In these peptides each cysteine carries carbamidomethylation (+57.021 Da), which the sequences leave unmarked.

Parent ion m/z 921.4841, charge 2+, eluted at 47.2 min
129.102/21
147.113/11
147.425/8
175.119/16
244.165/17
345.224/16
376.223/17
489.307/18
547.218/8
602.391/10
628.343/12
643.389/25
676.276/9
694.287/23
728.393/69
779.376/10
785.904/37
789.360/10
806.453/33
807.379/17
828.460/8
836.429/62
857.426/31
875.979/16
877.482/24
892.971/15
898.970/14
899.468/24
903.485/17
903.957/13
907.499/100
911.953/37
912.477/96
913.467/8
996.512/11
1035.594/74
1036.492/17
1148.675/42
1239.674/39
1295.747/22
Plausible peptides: {"GLTDCFLKTYAQVGLR": "99%"}
Modifications: only the fixed ones | Elemental formula: C82H132N22O24S | Calculated monoisotopic mass: 1840.9506 Da | Precursor mass error: +1.7 ppm | Measured neutral mass: 1840.954 Da | Order not shown by the fragments: A11-V13, G14-L15
Ion assignments:
  175.119 y_1
  244.165 a_3
  345.224 y_3
  547.218 b_5
  643.389 y_6
  676.276 b_6-H2O
  694.287 b_6
  728.393 y_12^2
  785.904 y_13^2
  789.360 b_7-H2O
  806.453 y_7
  836.429 y_14^2
  892.971 y_15^2
  907.499 y_8
  912.477 prec-H2O^2
  1035.594 y_9
  1148.675 y_10
  1295.747 y_11

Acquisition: The sample: run type: standard. The peptide ions were fragmented by HCD. Origin: chemical peptide synthesis.